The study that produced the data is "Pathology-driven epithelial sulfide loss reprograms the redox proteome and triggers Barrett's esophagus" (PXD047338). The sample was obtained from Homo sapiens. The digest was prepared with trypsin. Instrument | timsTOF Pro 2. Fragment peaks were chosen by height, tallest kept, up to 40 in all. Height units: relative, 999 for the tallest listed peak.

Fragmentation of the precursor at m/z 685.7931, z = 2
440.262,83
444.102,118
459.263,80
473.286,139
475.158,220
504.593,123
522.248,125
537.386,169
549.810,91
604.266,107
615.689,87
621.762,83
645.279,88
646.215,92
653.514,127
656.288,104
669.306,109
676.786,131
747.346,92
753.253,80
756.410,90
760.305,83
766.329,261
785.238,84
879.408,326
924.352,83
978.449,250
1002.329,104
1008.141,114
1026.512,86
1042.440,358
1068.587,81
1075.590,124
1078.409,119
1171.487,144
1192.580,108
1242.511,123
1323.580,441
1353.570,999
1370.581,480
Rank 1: QAEM(+31.99)LDDLM(+15.99)EK (0.90)
PTMs: dioxidation on M4 and oxidation on M9
Molecular formula: C54H91N13O24S2
Precursor mass error: -1.8 ppm
Matched intensity: 30%
Bond coverage: 5 of 10
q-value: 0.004
Protein match: Adenylate kinase 2, mitochondrial (AK2, P54819)
Protein positions: 107-117
Neutral mass: 1369.572 Da
Ion assignments: 621.76 y10++; 676.79 precursor-H2O++; 766.33 y6+; 879.41 y7+; 1042.44 y8+; 1078.41 b9-NH3+; 1171.49 y9+; 1242.51 y10+; 1370.58 precursor+